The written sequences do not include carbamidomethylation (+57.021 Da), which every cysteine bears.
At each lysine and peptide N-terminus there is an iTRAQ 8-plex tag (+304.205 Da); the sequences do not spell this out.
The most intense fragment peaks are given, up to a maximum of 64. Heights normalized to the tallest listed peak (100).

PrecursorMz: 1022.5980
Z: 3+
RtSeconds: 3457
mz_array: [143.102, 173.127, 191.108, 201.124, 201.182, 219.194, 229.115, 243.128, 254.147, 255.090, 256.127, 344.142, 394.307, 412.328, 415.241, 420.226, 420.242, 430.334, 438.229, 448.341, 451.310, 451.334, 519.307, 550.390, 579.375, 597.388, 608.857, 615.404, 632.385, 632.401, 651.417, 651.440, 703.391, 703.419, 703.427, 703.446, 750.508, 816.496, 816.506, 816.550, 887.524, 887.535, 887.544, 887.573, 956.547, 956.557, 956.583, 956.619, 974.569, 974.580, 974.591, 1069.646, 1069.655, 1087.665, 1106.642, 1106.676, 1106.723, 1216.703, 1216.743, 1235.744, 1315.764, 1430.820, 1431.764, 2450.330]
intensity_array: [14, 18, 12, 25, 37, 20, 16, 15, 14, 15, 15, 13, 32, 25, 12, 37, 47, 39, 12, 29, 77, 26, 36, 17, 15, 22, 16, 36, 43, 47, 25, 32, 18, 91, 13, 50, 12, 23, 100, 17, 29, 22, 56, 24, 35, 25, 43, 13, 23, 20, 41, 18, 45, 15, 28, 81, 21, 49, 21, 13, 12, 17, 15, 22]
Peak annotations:
256.127,int. PGT
344.142,int. EVD
420.242,b1
451.310,y1
519.307,b2
550.390,y2
632.385,b3
651.440,y3
703.427,b4
750.508,y4
816.506,b5
887.544,b6
956.583,b7-H2O
974.580,b7
1069.655,b8-H2O
1087.665,b8
1106.676,y8
1216.703,b9
1315.764,b10
1430.820,b11
Call: DVLALASLEVDLSSIEPGTTVTVK
Probability correct: 99%
PTMs: only the fixed ones
Explained intensity: 40%
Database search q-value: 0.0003
Measured neutral mass: 3064.772 Da

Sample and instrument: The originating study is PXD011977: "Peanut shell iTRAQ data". Sample species: Arachis hypogaea. Sample conditions: run type: fraction series; material: shell; extract: high-pH reversed-phase peptide fraction; itraq channels: mixed treatment conditions. Digestion: trypsin. Instrument of acquisition: TripleTOF 5600.